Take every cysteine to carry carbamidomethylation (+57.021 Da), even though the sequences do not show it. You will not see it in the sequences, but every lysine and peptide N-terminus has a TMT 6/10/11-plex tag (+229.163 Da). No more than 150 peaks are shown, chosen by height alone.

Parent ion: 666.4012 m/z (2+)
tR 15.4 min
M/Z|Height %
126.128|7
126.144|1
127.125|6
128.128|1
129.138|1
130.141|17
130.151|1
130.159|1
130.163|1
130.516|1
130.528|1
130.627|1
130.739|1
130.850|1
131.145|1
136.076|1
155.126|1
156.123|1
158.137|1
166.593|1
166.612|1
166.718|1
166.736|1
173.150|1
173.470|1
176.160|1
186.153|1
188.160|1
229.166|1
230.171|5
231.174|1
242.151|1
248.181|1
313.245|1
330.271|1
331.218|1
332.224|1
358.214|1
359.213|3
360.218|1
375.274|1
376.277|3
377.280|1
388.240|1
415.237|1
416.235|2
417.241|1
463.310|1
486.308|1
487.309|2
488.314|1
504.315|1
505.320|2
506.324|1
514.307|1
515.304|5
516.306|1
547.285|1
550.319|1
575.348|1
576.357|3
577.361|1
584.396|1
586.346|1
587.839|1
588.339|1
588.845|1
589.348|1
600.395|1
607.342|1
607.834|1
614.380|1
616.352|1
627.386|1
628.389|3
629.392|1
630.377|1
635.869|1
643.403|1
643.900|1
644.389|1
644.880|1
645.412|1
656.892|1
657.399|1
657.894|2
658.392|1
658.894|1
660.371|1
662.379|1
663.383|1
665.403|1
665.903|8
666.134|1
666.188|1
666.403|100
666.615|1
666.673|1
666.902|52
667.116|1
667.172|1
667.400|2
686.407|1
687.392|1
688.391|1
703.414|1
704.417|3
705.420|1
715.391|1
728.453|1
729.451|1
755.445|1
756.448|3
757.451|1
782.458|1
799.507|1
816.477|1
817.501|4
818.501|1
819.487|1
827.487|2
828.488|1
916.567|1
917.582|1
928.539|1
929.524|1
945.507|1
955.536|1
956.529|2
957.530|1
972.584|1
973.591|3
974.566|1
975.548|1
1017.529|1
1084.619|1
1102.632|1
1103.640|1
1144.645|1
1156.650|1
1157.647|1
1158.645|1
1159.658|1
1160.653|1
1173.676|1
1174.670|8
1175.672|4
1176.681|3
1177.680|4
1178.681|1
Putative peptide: EGVLQAEK
Match probability: 99%
Alternative assignments: none
Molecular formula: C53[13C]8H104N12[15N]2O18; Monoisotopic mass: 1330.7862 Da; Precursor error: +1.2 ppm; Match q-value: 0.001; Protein: Plectin/eS10 N-terminal domain-containing protein (CHLRE_09g411100v5, A8J4Q3); Location: 18-25
Annotation:
reporter 126.128
reporter 127.125
reporter 128.128
reporter 129.138
reporter 130.141
reporter 131.145
intact tag 230.171
intact tag isotope 231.174
LQ internal 242.151
a1 331.218
a1 isotope 332.224
b1 359.213
b1 isotope 360.218
y1 376.277
y1 isotope 377.280
a2 388.240
b2 416.235
b2 isotope 417.241
a3 487.309
a3 isotope 488.314
y2 505.320
y2 isotope 506.324
b3 515.304
b3 isotope 516.306
y3 576.357
y3 isotope 577.361
a4 600.395
b4 628.389
b4 isotope 629.392
parent-18^2 657.399
parent-17^2 657.894
parent-17^2 isotope 658.392
parent-17^2 2nd isotope 658.894
parent^2 666.403
parent^2 isotope 666.902
parent^2 2nd isotope 667.400
y4-18 686.407
y4-17 687.392
y4-17 isotope 688.391
y4 704.417
y4 isotope 705.420
a5 728.453
a5 isotope 729.451
b5 756.448
b5 isotope 757.451
y5 817.501
y5 isotope 818.501
b6 827.487
b6 isotope 828.488
y6 916.567
a7 928.539
b7 956.529
b7 isotope 957.530
y7 973.591

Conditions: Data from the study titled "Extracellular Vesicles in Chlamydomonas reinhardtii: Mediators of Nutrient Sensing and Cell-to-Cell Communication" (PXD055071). Organism: Chlamydomonas reinhardtii. Sample conditions: material: extracellular vesicles from culture medium. Digestion was done with trypsin. Measured on Orbitrap Fusion (HCD).